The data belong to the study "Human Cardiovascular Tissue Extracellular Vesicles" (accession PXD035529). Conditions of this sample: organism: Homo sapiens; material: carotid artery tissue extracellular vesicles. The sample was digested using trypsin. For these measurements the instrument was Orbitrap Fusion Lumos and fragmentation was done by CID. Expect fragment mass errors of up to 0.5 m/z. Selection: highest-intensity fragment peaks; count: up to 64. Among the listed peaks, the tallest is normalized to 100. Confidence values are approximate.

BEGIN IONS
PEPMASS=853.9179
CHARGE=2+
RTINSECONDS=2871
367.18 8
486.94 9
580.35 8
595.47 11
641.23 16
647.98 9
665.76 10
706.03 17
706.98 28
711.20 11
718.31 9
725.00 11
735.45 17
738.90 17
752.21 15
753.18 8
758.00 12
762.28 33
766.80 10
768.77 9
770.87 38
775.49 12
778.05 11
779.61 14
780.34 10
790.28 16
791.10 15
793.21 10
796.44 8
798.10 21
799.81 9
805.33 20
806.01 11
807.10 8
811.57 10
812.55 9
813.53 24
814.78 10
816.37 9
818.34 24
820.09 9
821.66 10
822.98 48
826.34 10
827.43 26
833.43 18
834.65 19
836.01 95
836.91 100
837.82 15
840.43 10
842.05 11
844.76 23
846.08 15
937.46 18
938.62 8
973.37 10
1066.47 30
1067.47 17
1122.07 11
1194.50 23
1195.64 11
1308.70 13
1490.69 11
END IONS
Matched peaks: y7 (735.45), y9 +DS (937.46), y10 +E (1066.47), y11 +Q (1194.50), y16^2 (818.34), b7 (641.23), y7-17 (718.31), y8-17 (805.33), p-18^2 (844.76), y9 isotope (938.62), y10 isotope (1067.47), y11 isotope (1195.64)
Peptide: AAAGELQEDSGLM(diox)ALAK
Estimated confidence: 35%
Other candidates: none found
Neutral mass: 1705.821 Da